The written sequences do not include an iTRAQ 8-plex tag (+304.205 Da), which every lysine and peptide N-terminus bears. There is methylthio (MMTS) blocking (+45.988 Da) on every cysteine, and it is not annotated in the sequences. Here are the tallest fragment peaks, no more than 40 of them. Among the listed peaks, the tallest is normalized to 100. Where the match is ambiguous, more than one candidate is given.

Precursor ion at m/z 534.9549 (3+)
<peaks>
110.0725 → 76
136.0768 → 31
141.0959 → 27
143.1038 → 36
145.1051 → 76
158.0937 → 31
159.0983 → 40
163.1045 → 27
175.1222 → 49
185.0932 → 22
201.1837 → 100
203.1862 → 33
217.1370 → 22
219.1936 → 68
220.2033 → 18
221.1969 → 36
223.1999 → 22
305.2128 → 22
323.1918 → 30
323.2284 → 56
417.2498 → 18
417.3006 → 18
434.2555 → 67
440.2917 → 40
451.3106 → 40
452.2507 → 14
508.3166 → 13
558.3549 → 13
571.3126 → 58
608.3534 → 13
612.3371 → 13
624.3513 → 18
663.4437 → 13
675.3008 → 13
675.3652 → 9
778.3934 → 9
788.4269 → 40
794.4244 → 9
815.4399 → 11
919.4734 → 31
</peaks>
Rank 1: EHLMLEEELR (almost certain)
Molecular formula: C62[13C]7H115N18[15N]O22S | Monoisotopic mass: 1601.8390 Da | Intensity explained: 30% | Bonds covered: 6 of 9 | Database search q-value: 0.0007 | Protein: Desmoplakin (DSP, P15924) | Position in protein: 1716-1725
Assigned peaks: immonium H = 110.0725, y1-NH3 = 158.0937, y1 = 175.1222, y3 = 417.2498, b1 = 434.2555, b2 = 571.3126, y6 = 788.4269, b4 = 815.4399, y7 = 919.4734

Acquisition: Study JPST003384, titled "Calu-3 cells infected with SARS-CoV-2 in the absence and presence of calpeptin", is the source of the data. The sample was prepared from Homo sapiens. Sample conditions: strain: Calu-3; material: cells. Peptides were produced with trypsin as the protease. Spectrometer: TripleTOF 5600.